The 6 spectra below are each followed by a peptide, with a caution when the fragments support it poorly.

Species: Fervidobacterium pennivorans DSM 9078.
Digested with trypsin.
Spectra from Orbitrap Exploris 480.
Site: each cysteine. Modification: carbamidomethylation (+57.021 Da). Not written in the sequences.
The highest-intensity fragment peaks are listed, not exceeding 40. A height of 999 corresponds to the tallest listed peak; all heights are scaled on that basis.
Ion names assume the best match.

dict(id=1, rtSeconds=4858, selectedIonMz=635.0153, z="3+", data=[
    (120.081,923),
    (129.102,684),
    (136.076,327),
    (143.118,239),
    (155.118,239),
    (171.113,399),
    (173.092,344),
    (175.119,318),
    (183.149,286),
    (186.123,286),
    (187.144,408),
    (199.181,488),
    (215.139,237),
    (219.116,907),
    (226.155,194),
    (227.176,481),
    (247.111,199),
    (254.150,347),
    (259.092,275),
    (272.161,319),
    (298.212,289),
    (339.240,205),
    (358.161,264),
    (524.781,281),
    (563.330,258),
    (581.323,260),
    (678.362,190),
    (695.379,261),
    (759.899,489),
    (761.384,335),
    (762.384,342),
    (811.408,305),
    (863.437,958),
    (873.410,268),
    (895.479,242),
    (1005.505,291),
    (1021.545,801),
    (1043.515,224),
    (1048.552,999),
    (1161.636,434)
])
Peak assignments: {"y9": 1048.552, "y7": 863.437, "imm F": 120.081, "y13(2+)": 759.899, "y10": 1161.636, "int. TI-CO": 187.144, "b2": 171.113, "b3-H2O": 254.150, "b3": 272.161, "y1": 175.119, "int. GK": 186.123, "y9(2+)": 524.781, "int. EE": 259.092, "int. EEV": 358.161, "y12(2+)": 695.379, "y10(2+)": 581.323, "y4": 563.330, "y16(2+)": 895.479, "a2": 143.118, "int. TI": 215.139, "y5": 678.362}
Proposed sequence: LGTIEEVIGKGQDFLQR
Estimated confidence: 75%
Next best: IGTIEEVLGKGQDFLQR - 25%
I/L variants: identical fragment masses.

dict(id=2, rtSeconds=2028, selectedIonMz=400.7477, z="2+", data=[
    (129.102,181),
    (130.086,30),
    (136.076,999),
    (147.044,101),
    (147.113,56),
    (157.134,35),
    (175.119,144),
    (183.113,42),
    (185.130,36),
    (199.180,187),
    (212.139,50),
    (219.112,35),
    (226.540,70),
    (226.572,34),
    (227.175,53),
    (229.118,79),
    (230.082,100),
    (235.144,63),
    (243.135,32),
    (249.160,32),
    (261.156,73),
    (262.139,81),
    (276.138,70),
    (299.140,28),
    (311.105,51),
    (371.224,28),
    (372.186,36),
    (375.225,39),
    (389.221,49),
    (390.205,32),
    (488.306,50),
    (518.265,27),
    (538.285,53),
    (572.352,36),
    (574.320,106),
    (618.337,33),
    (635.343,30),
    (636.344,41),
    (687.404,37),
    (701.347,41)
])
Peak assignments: {"a2": 199.180, "y1-H2O": 129.102, "y5": 574.320, "y2": 261.156, "y1": 147.113, "b2": 227.175, "y6": 687.404, "y3-H2O": 372.186, "y1-NH3": 130.086}
Proposed sequence: LLAIENK
Estimated confidence: 99%
Monoisotopic mass: 799.4804 Da
Error: +0.6 ppm
Matched intensity: 23%

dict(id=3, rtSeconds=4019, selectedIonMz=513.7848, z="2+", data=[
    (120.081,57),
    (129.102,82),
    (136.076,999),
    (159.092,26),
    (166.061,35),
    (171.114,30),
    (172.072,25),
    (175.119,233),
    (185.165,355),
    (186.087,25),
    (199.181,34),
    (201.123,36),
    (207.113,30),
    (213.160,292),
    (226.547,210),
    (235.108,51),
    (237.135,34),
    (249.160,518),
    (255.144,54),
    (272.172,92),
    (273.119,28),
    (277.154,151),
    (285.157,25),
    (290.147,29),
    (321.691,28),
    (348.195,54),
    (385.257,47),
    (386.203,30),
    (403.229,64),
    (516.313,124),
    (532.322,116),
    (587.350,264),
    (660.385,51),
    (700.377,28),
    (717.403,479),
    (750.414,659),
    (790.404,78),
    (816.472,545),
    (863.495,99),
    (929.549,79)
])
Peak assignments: {"imm Y": 136.076, "y6": 750.414, "a2": 249.160, "y5": 587.350, "y1": 175.119, "b2": 277.154, "y4": 516.313, "y7": 863.495, "y3": 403.229, "int. YA": 235.108, "int. YA-CO": 207.113, "y3-NH3": 386.203, "y2": 290.147, "y2-NH3": 273.119}
Proposed sequence: YLYALIDR
Estimated confidence: 75%
Next best: YLYAIIDR - 25%
I/L variants: identical fragment masses.

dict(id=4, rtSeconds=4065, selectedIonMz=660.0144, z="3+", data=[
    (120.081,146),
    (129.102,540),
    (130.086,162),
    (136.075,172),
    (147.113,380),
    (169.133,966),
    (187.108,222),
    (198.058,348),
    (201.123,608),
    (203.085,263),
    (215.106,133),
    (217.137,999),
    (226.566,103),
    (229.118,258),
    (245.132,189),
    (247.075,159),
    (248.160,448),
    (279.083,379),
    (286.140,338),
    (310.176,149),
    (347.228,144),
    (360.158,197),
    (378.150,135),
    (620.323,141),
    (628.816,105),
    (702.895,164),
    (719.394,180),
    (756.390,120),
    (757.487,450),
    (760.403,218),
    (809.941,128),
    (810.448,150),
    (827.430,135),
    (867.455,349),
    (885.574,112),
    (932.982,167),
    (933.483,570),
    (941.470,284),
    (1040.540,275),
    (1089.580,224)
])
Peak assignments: {"a2": 217.137, "y1-H2O": 129.102, "y7": 757.487, "y2": 248.160, "y1": 147.113, "y16(2+)": 867.455, "y14(2+)": 760.403, "b3": 360.158, "b2": 245.132, "y17(2+)": 932.982, "y13(2+)": 702.895, "y1-NH3": 130.086, "y15(2+) isotope": 810.448, "imm F": 120.081, "y3": 347.228, "y15(2+)": 809.941, "y8": 885.574}
Proposed sequence: IMDVDSNGNFKPSLLVTK
Estimated confidence: 99%
Monoisotopic mass: 1977.0241 Da
Error: -1.4 ppm
Matched intensity: 44%
Probably mixed in: M[+15.9949]MVNAFAEVYK/2 at m/z 659.81, with b2 279.083, y2 310.176, b3 378.150, y6 756.390, y7 827.430, y8 941.470, y9 1040.540

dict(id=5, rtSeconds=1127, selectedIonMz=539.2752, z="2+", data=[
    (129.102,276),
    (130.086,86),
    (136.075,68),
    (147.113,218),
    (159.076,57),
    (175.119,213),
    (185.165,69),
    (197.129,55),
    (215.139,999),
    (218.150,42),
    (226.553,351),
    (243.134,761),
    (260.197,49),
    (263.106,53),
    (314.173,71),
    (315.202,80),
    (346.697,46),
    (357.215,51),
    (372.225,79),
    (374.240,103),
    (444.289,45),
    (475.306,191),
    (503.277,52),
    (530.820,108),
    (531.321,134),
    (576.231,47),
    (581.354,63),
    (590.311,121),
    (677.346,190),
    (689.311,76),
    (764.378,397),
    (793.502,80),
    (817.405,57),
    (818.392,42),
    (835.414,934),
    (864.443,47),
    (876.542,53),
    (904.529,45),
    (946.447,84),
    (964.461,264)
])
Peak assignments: {"a2": 215.139, "y8": 835.414, "b2": 243.134, "y7": 764.378, "y1-H2O": 129.102, "y9": 964.461, "y1": 147.113, "y6": 677.346, "y5": 590.311, "y3": 374.240, "y1-NH3": 130.086, "y9-H2O": 946.447, "b3": 314.173, "int. AS": 159.076, "y8-H2O": 817.405, "y4": 503.277, "y3-NH3": 357.215, "y2": 260.197, "y8-NH3": 818.392}
Proposed sequence: LEASSSENIK
Estimated confidence: 99%
Monoisotopic mass: 1076.5350 Da
Error: +0.8 ppm
Matched intensity: 71%

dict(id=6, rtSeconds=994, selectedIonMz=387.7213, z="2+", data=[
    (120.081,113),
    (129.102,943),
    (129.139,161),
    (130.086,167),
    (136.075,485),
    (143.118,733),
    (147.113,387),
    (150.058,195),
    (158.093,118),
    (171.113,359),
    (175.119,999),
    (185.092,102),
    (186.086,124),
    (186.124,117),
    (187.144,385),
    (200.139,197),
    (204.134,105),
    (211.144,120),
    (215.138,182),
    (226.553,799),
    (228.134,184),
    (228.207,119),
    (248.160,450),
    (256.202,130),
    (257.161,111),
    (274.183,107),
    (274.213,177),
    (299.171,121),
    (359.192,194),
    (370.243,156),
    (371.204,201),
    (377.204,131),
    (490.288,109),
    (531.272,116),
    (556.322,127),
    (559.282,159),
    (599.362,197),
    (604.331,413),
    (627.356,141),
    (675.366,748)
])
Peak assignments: {"y1-H2O": 129.102, "y6": 675.366, "a2": 143.118, "y2": 248.160, "y5": 604.331, "y1": 147.113, "b2": 171.113, "y3-H2O": 359.192, "y1-NH3": 130.086, "y3": 377.204, "int. ANL": 299.171, "a3": 257.161, "y4": 490.288}
Proposed sequence: VANLETK
Estimated confidence: 99%
Monoisotopic mass: 773.4283 Da
Error: -0.3 ppm
Matched intensity: 45%